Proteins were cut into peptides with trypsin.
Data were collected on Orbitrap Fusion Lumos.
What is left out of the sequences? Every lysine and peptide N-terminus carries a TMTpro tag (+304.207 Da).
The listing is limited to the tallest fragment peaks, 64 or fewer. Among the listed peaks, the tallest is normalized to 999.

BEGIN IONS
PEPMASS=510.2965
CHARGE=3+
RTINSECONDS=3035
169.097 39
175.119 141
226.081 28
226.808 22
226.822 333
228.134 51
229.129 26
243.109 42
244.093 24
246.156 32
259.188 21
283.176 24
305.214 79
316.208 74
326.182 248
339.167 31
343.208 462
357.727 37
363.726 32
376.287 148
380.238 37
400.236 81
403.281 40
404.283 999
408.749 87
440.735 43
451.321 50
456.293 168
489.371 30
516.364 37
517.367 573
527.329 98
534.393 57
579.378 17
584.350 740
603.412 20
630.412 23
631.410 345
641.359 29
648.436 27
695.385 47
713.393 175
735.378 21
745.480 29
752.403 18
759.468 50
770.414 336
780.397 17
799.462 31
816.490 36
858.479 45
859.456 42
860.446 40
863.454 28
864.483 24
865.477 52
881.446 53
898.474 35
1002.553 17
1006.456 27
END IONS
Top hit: VINQGEGAIPAR (0.99)
Molecular formula: C60[13C]7H114N18[15N]2O20
Explained intensity: 79%
Cleavages seen: 11 of 11
Residues the ladder does not order: none
Annotation:
y1	175.119
y2	246.156
y3	343.208
y4	456.293
y5	527.329
y6	584.350
y7	713.393
y8	770.414
y9	898.474
b1	404.283
b2	517.367
b3	631.410
b4	759.468
b5	816.490
b7	1002.553
y2-NH3	229.129
y3-NH3	326.182
y7-H2O	695.385
y8-H2O	752.403
y9-NH3	881.446
y9-H2O++	440.735
b5-NH3	799.462
a1	376.287
a2	489.371
a3	603.412
internal PA	169.097
internal GEG-H2O	226.081
internal IN	228.134
internal NQ	243.109
internal GEG	244.093
whole tag	305.214